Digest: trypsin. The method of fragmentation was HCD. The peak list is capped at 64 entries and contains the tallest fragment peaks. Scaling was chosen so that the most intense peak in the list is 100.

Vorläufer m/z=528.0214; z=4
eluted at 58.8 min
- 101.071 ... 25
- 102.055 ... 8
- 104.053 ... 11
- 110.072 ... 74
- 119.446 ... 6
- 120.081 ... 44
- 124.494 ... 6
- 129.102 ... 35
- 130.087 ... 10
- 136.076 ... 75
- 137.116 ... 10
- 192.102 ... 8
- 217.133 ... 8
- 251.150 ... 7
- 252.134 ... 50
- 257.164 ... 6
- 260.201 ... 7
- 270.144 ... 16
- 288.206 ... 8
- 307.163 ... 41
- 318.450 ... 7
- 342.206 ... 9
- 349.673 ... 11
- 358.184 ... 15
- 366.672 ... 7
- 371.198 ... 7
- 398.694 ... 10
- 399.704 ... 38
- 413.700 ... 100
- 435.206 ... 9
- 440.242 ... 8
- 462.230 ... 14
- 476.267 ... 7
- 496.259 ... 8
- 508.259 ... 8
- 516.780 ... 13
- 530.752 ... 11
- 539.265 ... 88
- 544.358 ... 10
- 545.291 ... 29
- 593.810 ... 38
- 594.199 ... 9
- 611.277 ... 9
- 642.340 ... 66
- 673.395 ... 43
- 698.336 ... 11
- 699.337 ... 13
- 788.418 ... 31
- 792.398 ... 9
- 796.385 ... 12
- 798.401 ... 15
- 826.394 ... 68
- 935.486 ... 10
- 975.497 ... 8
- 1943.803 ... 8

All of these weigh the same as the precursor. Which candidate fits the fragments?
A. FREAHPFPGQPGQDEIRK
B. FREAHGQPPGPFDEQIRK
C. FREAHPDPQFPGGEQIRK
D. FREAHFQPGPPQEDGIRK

B fits best. Matched b and y ion counts: 1 for A, 14 for B, 2 for C and 0 for D.

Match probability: 99%
Peak assignments: {"101.071": "Q immonium", "102.055": "E immonium", "110.072": "H immonium", "120.081": "F immonium", "129.102": "y1-H2O", "130.087": "y1-NH3", "252.134": "int PPG", "349.673": "b6++", "413.700": "b7++", "462.230": "b8++", "508.259": "y8-NH3++", "516.780": "y8++", "530.752": "b10-NH3++", "539.265": "b10++", "544.358": "y4", "545.291": "y9++", "593.810": "y10++", "611.277": "int PPGPFD", "642.340": "y11++", "673.395": "y5", "698.336": "b6", "788.418": "y6", "798.401": "a7", "826.394": "b7", "935.486": "y7"}